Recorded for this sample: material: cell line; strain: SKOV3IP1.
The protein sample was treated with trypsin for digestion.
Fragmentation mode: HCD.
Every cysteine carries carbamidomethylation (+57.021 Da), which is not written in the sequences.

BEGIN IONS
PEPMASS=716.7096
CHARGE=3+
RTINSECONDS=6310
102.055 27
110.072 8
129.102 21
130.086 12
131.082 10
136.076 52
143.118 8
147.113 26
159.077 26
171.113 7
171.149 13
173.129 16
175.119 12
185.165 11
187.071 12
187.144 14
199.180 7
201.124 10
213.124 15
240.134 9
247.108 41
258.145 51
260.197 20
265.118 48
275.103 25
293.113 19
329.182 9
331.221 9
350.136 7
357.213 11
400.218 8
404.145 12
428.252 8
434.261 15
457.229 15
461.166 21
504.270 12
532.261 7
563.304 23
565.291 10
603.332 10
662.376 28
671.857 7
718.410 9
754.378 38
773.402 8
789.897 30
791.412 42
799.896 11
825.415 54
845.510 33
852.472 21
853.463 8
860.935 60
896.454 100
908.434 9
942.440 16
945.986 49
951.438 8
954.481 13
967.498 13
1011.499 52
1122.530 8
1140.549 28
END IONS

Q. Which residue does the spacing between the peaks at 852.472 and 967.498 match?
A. Observed difference: 115.026. Matching residue: aspartate (D). Residue mass: 115.027.

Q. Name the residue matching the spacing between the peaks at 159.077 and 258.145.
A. The gap comes to 99.068. The residue that fits is valine (V), residue mass 99.068.

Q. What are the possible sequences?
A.
1. SAVVAAAAPASVADDTPPPERR, probability 99%

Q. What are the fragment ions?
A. imm(E) = 102.055, a2 = 131.082, b2 = 159.077, y1 = 175.119, b3-H2O = 240.134, b3 = 258.145, int(ASVA) = 329.182, y2 = 331.221, b4 = 357.213, b5 = 428.252, y14++ = 754.378, y15++ = 789.897, y16++ = 825.415, y7 = 852.472, y17++ = 860.935, y18++ = 896.454, y19++ = 945.986, y8 = 967.498

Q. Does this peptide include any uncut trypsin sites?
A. 1, on the C-terminal side of R21.

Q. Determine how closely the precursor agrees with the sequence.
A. Compared with the calculated m/z (716.7063), the error amounts to +4.6 ppm.

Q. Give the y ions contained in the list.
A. y1, y2, y7, y8, y14, y15, y16, y17, y18 and y19.

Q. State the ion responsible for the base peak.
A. m/z 896.454 represents y18++, namely the last 18 residues (AAAAPASVADDTPPPERR), charge 2+.